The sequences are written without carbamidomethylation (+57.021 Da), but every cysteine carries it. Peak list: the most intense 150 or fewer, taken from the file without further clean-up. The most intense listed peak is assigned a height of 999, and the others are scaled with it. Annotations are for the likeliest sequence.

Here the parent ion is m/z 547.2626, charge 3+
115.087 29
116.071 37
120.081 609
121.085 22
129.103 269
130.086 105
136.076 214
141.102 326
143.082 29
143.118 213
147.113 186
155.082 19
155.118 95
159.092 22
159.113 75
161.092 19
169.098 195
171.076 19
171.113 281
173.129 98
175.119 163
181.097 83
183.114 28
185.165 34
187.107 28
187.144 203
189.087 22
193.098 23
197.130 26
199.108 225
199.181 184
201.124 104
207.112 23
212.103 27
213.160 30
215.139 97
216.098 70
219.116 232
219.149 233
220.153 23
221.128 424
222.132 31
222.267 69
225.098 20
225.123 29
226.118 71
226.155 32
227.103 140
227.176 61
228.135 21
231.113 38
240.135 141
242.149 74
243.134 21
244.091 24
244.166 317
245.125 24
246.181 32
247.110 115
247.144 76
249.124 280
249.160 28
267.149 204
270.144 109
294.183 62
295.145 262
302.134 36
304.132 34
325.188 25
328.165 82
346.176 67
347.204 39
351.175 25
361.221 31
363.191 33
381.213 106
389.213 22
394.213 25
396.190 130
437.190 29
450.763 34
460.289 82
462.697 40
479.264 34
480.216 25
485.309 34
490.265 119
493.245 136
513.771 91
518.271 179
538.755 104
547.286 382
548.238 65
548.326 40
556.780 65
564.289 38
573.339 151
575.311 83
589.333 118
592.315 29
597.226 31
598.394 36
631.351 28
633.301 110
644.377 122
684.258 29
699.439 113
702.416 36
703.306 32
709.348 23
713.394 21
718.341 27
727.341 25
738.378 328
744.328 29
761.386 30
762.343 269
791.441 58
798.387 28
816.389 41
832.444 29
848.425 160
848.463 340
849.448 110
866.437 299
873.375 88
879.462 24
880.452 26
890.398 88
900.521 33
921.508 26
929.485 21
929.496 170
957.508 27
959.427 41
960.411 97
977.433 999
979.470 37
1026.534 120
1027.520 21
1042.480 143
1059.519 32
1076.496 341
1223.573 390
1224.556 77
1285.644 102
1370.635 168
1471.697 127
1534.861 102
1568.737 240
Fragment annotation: 147.113: y1 +K, 294.183: y2 +F, 381.213: y3 +S, 518.271: y4 +H, 633.301: y5 +D, 762.343: y6 +E, 890.398: y7 +Q, 977.433: y8 +S, 1076.496: y9 +V, 538.755: y9(2+), 1223.573: y10 +F, 1370.635: y11 +F, 1471.697: y12 +T, 1568.737: y13 +P, 169.098: b2 +AP, 270.144: b3 +T, 564.289: b5 +FF, 129.103: y1-18, 130.086: y1-17, 744.328: y6-18, 873.375: y7-17, 437.190: y7-17(2+), 959.427: y8-18, 960.411: y8-17, 480.216: y8-18(2+), 727.341: y12-18(2+), 141.102: a2, 242.149: a3, 328.165: int PTF-18, 346.176: int PTF, 394.213: int FFV, 396.190: int TFF, 493.245: int PTFF, 592.315: int PTFFV, 120.081: immonium F, 121.085: immonium F M+1
Suggested sequence: APTFFVSQEDHSFK
How sure: 99%
PTMs: none
Chemical formula: C76H106N18O23
Explained intensity: 37%
Protein match: 1,3-beta-glucan synthase (SMACR_05918, A0A8S9A113)
Neutral mass: 1638.766 Da

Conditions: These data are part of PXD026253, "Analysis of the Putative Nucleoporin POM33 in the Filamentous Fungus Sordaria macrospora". Organism: Sordaria macrospora. Sample conditions: material: mycelium; medium: biomalt maize medium (BMM), liquid; time: 3 days growth; extract: anti-TagRFP-T pulldown, in-gel tryptic digest. Digestion protease: trypsin. Instrument: Q Exactive HF. Multiply charged fragments may be listed at their singly charged m/z, since the data were charge-deconvoluted.